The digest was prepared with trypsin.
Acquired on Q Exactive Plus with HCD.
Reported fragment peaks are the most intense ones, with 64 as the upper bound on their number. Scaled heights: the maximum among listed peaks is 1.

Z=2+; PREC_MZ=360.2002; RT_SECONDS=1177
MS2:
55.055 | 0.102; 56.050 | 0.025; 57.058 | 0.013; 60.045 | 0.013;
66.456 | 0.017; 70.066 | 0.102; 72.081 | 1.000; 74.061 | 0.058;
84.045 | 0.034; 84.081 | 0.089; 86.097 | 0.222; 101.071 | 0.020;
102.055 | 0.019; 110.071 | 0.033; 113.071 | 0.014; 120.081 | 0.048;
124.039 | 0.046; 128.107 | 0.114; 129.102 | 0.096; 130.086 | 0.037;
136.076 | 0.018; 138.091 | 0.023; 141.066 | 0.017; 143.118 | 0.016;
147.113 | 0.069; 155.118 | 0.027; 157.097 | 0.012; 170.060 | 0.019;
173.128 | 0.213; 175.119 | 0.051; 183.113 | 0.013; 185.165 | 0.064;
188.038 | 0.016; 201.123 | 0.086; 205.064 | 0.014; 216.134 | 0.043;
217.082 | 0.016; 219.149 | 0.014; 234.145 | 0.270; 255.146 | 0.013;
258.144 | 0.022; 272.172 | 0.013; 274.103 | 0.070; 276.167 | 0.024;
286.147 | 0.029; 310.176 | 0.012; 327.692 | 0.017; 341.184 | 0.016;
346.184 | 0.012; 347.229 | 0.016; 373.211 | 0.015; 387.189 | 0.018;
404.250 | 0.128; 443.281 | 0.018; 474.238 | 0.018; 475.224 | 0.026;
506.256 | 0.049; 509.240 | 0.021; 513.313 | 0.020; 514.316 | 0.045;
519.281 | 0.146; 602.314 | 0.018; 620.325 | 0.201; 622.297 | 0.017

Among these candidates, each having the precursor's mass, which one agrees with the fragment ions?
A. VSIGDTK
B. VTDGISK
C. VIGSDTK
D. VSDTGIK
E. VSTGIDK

It's B: VTDGISK.

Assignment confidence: 99%
Fragment assignments: imm. S at 60.045 | imm. V at 72.081 | imm. T at 74.061 | imm. K-NH3 at 84.081 | imm. L/I at 86.097 | y1-H2O at 129.102 | y1-NH3 at 130.086 | y1 at 147.113 | a2 at 173.128 | b2-H2O at 183.113 | b2 at 201.123 | y2-H2O at 216.134 | internal-TD at 217.082 | y2 at 234.145 | internal-GIS at 258.144 | internal-TDG at 274.103 | y3 at 347.229 | internal-TDGI at 387.189 | y4 at 404.250 | y5 at 519.281 | y6-H2O at 602.314 | y6 at 620.325